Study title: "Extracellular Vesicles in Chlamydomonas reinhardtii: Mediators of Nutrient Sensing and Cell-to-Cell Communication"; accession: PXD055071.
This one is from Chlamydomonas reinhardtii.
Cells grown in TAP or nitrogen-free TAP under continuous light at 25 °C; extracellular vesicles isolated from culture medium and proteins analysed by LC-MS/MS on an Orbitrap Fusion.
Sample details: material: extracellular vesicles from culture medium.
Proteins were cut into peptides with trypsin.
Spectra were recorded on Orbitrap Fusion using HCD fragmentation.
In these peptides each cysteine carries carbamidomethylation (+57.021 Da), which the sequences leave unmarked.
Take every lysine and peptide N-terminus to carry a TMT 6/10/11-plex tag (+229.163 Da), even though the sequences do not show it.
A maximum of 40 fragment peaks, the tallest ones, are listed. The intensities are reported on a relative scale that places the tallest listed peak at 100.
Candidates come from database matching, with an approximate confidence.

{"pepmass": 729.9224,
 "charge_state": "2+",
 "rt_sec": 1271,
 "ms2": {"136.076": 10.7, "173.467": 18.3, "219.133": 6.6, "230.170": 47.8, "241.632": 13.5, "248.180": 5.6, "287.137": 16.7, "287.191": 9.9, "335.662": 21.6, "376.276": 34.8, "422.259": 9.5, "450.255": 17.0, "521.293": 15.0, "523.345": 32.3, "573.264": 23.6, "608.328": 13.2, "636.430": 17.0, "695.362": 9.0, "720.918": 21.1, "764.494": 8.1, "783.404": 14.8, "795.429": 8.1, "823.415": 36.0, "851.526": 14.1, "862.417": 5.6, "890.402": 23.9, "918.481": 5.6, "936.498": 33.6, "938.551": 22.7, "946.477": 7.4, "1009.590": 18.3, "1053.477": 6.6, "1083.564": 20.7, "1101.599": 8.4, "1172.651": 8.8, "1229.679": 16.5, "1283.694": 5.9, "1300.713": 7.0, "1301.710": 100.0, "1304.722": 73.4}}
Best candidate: GYASSQIFK
Confidence: very strong, 99%
Modified residues: only the fixed ones
Chemical formula: C62[13C]8H109N13[15N]2O18
Theoretical neutral mass: 1457.8284 Da
Mass error: +1.3 ppm
Share of listed intensity explained: 51%
Bonds covered: 8 of 8
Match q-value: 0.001
Organism: Chlamydomonas reinhardtii
Neutral mass: 1457.830 Da
Order taken from the database: none
Labelled peaks: tag ion (230.170), b6 (823.415), y1 (376.276), b7 (936.498), y2 (523.345), y6 (938.551), prec-H2O^2 (720.918), b8 (1083.564), y7 (1009.590), y3 (636.430), b2 (450.255), b3 (521.293), y5 (851.526), b4 (608.328), imm(Y) (136.076), b1 (287.191), a2 (422.259), b5 (695.362), y8 (1172.651), y4 (764.494), b7-H2O (918.481)